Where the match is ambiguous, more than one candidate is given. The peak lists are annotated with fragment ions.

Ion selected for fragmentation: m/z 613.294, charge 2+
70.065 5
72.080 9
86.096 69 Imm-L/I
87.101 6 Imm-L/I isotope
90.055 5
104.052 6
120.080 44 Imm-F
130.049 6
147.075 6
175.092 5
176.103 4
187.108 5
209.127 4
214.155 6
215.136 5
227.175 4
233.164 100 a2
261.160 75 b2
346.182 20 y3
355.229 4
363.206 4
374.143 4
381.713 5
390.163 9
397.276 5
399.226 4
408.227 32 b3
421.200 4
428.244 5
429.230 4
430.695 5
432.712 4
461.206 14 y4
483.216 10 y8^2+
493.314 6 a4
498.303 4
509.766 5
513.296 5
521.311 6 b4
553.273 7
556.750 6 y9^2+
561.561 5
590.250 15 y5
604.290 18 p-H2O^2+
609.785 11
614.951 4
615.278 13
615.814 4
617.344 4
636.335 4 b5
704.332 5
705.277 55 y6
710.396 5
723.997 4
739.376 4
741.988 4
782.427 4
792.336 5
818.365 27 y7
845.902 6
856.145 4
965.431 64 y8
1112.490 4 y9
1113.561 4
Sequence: LFFIDEDGNR
Reliability: firm
Formula: C55H80N14O18 | Calculated monoisotopic mass: 1224.5775 Da | Bonds covered: 7 of 9 | Termini: one end was not made by the enzyme | Residues the ladder does not order: G8-R10

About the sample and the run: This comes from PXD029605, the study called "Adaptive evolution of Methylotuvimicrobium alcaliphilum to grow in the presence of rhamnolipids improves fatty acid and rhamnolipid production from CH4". Source organism: Methylotuvimicrobium alcaliphilum 20Z. The study asks how a Methylotuvimicrobium alcaliphilum strain adapted by laboratory evolution to tolerate rhamnolipids differs from its parent when grown on methane without rhamnolipids. The wild-type and adapted (DASS) strains were grown in triplicate in Pi medium under methane–air, and cells were harvested at 24 and 48 h for whole-proteome analysis. Proteomic results were combined with metabolite and fatty acid measurements. Sample conditions: material: cells; medium: Pi medium with methane. Digestion of the proteins employed trypsin. Instrument used: 6550 iFunnel Q-TOF LC/MS.